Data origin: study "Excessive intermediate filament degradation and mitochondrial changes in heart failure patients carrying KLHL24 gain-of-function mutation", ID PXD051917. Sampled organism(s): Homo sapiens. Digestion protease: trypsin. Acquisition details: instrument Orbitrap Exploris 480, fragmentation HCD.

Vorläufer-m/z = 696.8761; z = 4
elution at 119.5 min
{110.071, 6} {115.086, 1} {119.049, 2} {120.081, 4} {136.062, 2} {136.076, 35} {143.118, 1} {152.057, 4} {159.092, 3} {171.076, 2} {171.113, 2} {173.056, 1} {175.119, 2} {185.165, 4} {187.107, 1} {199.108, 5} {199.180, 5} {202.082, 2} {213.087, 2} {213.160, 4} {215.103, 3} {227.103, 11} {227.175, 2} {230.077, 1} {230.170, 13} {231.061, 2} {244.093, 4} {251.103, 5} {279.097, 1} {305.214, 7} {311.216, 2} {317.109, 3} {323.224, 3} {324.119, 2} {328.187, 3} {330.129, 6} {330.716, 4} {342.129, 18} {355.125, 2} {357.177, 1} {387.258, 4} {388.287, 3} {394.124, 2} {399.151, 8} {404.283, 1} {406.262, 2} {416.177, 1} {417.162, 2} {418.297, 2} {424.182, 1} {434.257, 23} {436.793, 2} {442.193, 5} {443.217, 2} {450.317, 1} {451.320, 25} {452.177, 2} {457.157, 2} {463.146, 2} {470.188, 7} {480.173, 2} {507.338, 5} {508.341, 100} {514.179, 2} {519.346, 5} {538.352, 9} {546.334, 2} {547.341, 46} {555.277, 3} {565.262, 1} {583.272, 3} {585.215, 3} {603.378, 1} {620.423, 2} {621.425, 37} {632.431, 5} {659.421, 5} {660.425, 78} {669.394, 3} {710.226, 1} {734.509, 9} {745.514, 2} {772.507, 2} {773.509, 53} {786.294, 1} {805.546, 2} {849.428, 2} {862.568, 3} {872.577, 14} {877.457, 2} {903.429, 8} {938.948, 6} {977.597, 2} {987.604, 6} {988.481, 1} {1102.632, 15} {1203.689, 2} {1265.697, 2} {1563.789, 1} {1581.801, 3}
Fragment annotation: 451.320 y(1)+ +K[+304.2071]; 508.341 y(2)+ +G; 621.425 y(3)+ +L; 311.216 y(3)++; 734.509 y(4)+ +L; 805.546 y(5)+ +A; 862.568 y(6)+ +G; 977.597 y(7)+ +D; 1203.689 y(9)+ +PE; 434.257 b(1)+ +[+304.2071]-E; 547.341 b(2)+ +I; 660.425 b(3)+ +I; 773.509 b(4)+ +L; 872.577 b(5)+ +V; 987.604 b(6)+ +D; 1102.632 b(7)+ +D; 1265.697 b(8)+ +Y; 1581.801 b(11)+ +SND; 1563.789 b(11)-H2O+; 406.262 a(1)+; 519.346 a(2)+; 632.431 a(3)+; 745.514 a(4)+; 143.118 internal LG-CO; 171.113 internal LG; 173.056 internal DG; 185.165 internal LV-CO; 187.107 internal VD-CO; 199.108 internal PE-CO; 199.180 internal II-CO; 202.082 internal SN; 213.087 internal DP; 213.160 internal LV; 215.103 internal VD; 227.103 internal PE; 227.175 internal II; 230.077 internal ND; 231.061 internal DD; 244.093 internal DGA; 251.103 internal YS; 279.097 internal DY; 317.109 internal SND; 324.119 internal DPE-H2O; 328.187 internal LVD; 330.129 internal VDD; 342.129 internal DPE; 357.177 internal DGAL; 394.124 internal DDY; 399.151 internal PEDG; 457.157 internal DPED; 470.188 internal PEDGA; 480.173 internal DYSN; 583.272 internal PEDGAL; 136.076 Imm-Y; 305.214 intact tag
Leading candidate: [+304.2071]-EIILVDDYSNDPEDGALLGK[+304.2071]
Reliability: very strong, 99%
Monoisotopic mass: 2783.4726 Da | Error: +1.0 ppm | Matched intensity: 81% | Backbone bonds with an ion: 16 of 19 | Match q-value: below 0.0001 | Protein: Polypeptide N-acetylgalactosaminyltransferase 2 (GALNT2, Q10471) | Organism: Homo sapiens | Precursor neutral mass: 2783.475 Da | Order not fixed by the main ion series: S9-D11, P12-E13